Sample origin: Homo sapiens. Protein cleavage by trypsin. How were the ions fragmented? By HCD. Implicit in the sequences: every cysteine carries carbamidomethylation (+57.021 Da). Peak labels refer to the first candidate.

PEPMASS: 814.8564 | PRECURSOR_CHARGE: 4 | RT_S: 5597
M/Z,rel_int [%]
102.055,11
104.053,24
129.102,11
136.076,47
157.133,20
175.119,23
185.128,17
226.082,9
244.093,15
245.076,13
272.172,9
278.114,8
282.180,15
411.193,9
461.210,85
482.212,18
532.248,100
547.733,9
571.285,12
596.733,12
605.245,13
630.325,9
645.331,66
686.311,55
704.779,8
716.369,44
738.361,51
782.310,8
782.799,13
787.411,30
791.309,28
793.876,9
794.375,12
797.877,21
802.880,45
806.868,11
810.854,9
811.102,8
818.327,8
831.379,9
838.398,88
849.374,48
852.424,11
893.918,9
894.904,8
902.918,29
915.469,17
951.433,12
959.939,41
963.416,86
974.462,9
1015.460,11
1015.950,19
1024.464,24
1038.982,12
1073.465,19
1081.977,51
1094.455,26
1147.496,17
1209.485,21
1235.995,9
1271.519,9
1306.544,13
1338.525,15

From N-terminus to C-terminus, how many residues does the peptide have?
Residue count: 29.

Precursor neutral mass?
With 1.00728 as the proton mass, (m/z − 1.00728) × 4 = 3255.396 Da.

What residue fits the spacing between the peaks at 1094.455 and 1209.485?
Difference 115.030, in line with aspartate (D) (residue mass 115.027).

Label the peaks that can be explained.
175.119 [y(1)] | 461.210 [y(4)] | 532.248 [y(5)] | 645.331 [y(6)] | 716.369 [y(7)] | 787.411 [y(8)] | 915.469 [y(9)] | 630.325 [y(12)++] | 738.361 [y(14)++] | 802.880 [y(15)++] | 838.398 [y(16)++] | 902.918 [y(17)++] | 959.939 [y(18)++] | 1024.464 [y(19)++] | 1081.977 [y(20)++] | 1147.496 [y(21)++] | 571.285 [b(5)] | 686.311 [b(6)] | 849.374 [b(7)] | 963.416 [b(8)] | 482.212 [b(8)++] | 1094.455 [b(9)] | 547.733 [b(9)++] | 1209.485 [b(10)] | 605.245 [b(10)++] | 1338.525 [b(11)] | 791.309 [b(13)++] | 1306.544 [b(23)++] | 793.876 [y(15)-H2O++] | 893.918 [y(17)-H2O++] | 951.433 [y(18)-NH3++] | 1015.460 [y(19)-H2O++] | 1015.950 [y(19)-NH3++] | 1073.465 [y(20)-NH3++] | 596.733 [b(10)-NH3++] | 782.310 [b(13)-H2O++] | 782.799 [b(13)-NH3++] | 157.133 [int AL-CO] | 185.128 [int AL] | 226.082 [int EN-H2O] | 244.093 [int EN] | 245.076 [int ED] | 278.114 [int YN] | 102.055 [immonium E] | 104.053 [immonium M] | 136.076 [immonium Y] | 794.375 [y(15)-H2O++ 13C]

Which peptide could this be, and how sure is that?
* LRGEDDYNMDENEAESETDKQAALAGNDR 0.99

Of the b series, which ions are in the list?
b5, b6, b7, b8, b9, b10, b11, b13 and b23.

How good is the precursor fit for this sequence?
The calculated m/z comes out at 814.8537, for an error of +3.3 ppm.

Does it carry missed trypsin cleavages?
2: after R2 and K20.

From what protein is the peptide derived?
Golgi membrane protein 1 (GOLM1, Q8NBJ4), residues 345 to 373.